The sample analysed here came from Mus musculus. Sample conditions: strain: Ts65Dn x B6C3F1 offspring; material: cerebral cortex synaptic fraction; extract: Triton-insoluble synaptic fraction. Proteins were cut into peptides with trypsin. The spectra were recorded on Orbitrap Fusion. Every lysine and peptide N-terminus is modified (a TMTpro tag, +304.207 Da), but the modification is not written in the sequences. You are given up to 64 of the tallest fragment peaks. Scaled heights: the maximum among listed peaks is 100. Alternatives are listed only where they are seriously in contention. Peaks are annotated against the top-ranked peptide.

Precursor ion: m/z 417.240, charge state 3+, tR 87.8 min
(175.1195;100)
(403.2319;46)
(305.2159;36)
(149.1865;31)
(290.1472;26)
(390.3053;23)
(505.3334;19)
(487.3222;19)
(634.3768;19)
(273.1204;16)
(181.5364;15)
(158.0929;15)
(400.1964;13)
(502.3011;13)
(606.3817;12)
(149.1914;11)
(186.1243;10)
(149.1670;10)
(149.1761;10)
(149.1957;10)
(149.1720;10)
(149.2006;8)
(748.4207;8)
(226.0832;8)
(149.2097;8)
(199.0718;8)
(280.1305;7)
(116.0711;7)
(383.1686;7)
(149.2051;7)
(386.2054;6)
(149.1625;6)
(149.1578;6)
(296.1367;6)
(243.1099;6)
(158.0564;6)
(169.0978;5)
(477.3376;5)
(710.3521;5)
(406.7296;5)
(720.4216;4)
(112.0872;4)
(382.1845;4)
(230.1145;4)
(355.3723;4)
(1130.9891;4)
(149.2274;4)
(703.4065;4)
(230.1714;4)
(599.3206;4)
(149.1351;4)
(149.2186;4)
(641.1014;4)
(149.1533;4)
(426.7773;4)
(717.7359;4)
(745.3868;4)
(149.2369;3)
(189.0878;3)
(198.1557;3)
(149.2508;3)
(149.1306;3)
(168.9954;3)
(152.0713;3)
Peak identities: {"y1+ +R": 175.12, "y2+ +D": 290.15, "y3+ +I": 403.23, "y4+ +V": 502.30, "y6+ +EN": 745.39, "b2+ +LS": 505.33, "b3+ +E": 634.38, "b4+ +N": 748.42, "y1-NH3+": 158.09, "y2-NH3+": 273.12, "y3-NH3+": 386.21, "y5-NH3+": 599.32, "b2-H2O+": 487.32, "a1+": 390.31, "a2+": 477.34, "a3+": 606.38, "a4+": 720.42, "imm R-NH3": 112.09, "tag ion": 305.22}
Candidate peptides:
- LSENVIDR (confidence 0.99)
PTMs: only the fixed ones | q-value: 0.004 | Source protein: MICOS complex subunit Mic19 (Chchd3, Q9CRB9) | Order not fixed by the main ion series: L1-S2